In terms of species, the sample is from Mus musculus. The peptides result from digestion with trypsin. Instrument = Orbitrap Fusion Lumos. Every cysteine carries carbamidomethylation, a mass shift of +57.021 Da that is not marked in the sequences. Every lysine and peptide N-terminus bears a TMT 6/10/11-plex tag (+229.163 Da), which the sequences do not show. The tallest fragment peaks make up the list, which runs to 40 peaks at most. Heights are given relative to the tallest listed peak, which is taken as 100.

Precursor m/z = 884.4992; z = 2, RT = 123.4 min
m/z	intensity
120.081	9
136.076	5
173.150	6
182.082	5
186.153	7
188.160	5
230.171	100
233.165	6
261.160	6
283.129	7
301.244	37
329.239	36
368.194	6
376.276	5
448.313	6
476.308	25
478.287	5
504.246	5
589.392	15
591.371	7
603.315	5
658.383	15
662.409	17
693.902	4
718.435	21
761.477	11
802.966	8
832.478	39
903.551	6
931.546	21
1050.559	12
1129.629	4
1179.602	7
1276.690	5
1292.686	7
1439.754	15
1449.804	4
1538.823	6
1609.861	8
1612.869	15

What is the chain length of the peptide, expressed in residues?
Residues: 13.

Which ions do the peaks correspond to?
intact tag 230.171, b5 832.478, a1 301.244, b1 329.239, b2 476.308, b6 931.546, b4 718.435, b3 589.392, y12 1439.754, b9²⁺ 658.383, y9 1050.559, imm F 120.081, y11 1292.686, y10 1179.602, y2 283.129, a2 448.313, int. FL 261.160, int. FL-CO 233.165, a6 903.551, y1 182.082, int. FLEN 504.246, imm Y 136.076, b10²⁺ 693.902

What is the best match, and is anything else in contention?
VFLENVIRDAVTY
Confidence: 99%

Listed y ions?
y1, y2, y9, y10, y11 and y12.

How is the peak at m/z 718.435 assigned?
At m/z 718.435: b4, corresponding to the first 4 residues (VFLE), charge 1+.

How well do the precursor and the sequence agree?
We calculate m/z 884.4958, so the error is +3.9 ppm.

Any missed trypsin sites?
Yes: after R8 (1 in all).